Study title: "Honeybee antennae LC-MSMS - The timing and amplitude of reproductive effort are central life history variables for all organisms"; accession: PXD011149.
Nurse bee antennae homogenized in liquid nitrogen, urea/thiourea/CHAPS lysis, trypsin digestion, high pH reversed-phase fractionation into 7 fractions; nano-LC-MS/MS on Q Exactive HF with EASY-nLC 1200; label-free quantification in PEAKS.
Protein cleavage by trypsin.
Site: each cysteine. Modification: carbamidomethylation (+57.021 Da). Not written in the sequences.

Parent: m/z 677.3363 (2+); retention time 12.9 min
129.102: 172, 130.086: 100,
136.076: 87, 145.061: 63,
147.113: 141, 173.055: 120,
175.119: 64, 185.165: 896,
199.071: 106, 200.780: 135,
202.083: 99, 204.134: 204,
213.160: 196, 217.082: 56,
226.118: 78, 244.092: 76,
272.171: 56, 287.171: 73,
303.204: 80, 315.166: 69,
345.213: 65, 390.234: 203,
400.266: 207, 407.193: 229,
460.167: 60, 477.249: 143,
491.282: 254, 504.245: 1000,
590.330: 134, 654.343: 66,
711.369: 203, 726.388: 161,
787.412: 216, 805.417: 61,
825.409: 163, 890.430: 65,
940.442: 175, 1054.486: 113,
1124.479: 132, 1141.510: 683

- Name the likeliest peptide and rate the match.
  VISNDNGYTSVGK (confidence 0.99)

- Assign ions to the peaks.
  147.113 (y1), 204.134 (y2), 303.204 (y3), 390.234 (y4), 491.282 (y5), 654.343 (y6), 711.369 (y7), 825.409 (y8), 940.442 (y9), 1054.486 (y10), 1141.510 (y11), 213.160 (b2), 129.102 (y1-18), 130.086 (y1-17), 1124.479 (y11-17), 185.165 (a2), 202.083 (internal SN), 315.166 (internal ISN), 136.076 (Imm-Y)